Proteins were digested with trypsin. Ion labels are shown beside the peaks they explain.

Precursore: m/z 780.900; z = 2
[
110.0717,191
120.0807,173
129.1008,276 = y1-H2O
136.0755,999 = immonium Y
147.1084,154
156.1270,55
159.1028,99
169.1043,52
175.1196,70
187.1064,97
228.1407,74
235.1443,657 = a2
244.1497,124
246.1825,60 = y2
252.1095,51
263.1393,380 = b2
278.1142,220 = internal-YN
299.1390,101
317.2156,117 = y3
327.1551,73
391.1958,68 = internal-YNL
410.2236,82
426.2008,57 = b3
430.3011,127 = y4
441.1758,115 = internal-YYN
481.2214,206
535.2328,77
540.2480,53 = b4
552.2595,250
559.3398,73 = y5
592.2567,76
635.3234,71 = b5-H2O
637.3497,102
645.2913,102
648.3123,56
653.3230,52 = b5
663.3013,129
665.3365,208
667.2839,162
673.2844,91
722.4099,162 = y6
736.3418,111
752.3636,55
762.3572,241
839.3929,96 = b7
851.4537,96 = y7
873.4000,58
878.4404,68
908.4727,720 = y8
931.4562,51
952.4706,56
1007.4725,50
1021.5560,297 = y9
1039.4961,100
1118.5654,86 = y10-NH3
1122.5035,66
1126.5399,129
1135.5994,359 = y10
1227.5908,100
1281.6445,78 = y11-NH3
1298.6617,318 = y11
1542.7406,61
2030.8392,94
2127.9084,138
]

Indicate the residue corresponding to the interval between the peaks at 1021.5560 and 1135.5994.
Gap of 114.0434 observed, consistent with residue mass 114.0429 for asparagine (N).

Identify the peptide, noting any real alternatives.
1) VYYNLGEYELAVK - 99%